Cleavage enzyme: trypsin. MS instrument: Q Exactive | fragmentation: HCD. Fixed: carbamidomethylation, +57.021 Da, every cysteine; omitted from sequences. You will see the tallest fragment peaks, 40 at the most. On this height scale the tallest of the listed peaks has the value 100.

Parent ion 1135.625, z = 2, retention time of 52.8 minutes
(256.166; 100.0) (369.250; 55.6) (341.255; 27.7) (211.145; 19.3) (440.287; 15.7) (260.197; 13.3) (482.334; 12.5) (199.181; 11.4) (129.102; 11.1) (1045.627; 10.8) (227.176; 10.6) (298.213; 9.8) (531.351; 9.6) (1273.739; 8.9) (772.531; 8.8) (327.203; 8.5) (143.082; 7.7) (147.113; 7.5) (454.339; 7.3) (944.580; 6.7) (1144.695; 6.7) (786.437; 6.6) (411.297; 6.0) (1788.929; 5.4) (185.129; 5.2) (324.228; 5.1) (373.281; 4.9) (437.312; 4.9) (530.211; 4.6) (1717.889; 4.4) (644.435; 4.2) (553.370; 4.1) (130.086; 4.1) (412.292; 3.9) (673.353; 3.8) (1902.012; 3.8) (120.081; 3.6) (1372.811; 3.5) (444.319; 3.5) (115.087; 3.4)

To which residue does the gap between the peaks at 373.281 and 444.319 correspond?
Spacing 71.038 -> alanine (A), residue mass 71.037.

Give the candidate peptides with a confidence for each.
AALILADDDVEVTGDKISAILK (confidence 99%)

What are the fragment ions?
a(2) 115.087
y(1)-H2O 129.102
y(1)-NH3 130.086
b(2) 143.082
y(1) 147.113
internal-AL 185.129
internal-LI-CO 199.181
internal-LI 227.176
b(3) 256.166
y(2) 260.197
internal-ALI 298.213
a(4) 341.255
b(4) 369.250
y(3) 373.281
internal-ALIL 411.297
y(4) 444.319
a(5) 454.339
b(5) 482.334
y(5) 531.351
b(6) 553.370
y(6) 644.435
y(7) 772.531
y(9) 944.580
y(10) 1045.627
y(11) 1144.695
y(12) 1273.739
y(13) 1372.811
y(16) 1717.889
y(17) 1788.929
y(18) 1902.012

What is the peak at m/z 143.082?
The peak at m/z 143.082 comes from b(2), that is, the first 2 residues (AA), charge 1+.

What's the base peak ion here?
m/z 256.166 represents b(3), namely the first 3 residues (AAL), charge 1+.